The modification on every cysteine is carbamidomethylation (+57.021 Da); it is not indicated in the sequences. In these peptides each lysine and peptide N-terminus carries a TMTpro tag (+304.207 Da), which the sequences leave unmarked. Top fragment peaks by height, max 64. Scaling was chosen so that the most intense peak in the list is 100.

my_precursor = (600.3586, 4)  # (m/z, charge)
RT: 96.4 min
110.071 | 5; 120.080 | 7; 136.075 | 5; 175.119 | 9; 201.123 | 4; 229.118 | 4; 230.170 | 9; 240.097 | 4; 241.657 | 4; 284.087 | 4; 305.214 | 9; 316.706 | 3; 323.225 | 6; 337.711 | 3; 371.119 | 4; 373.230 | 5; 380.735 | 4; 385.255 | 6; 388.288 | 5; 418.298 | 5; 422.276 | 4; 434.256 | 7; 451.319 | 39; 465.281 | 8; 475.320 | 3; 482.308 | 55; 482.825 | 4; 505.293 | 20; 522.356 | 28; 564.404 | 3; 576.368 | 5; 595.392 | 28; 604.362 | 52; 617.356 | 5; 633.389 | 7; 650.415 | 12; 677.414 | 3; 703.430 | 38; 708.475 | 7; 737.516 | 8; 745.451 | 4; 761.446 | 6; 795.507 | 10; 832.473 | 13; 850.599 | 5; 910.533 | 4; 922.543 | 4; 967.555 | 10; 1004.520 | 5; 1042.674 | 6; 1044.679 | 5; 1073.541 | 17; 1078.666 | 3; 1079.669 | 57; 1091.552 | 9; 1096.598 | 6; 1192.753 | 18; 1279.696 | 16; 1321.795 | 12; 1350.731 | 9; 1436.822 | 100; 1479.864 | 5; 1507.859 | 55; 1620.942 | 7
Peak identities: 201.123 (int(DL-CO)); 229.118 (int(DL)); 305.214 (tag ion); 451.319 (y1); 482.825 (b3++); 522.356 (y2); 633.389 (y3-NH3); 650.415 (y3); 737.516 (b1); 761.446 (y4-NH3); 850.599 (b2); 1079.669 (b4); 1192.753 (b5); 1321.795 (b6); 1436.822 (b7); 1479.864 (a8); 1507.859 (b8); 1620.942 (b9)
Sequences that fit:
1. KLNDLEDALQQAK	0.99
PTMs: only the fixed ones
Mass error: +0.2 ppm
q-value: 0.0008
Precursor neutral mass: 2397.405 Da
Order not shown by the fragments: none

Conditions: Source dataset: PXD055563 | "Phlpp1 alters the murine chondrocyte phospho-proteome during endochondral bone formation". Taxon: Mus musculus. Recorded for this sample: material: chondrocytes; extract: total protein (unenriched); fraction: 09. Proteolysis was carried out with trypsin. Data acquired on Orbitrap Fusion Lumos.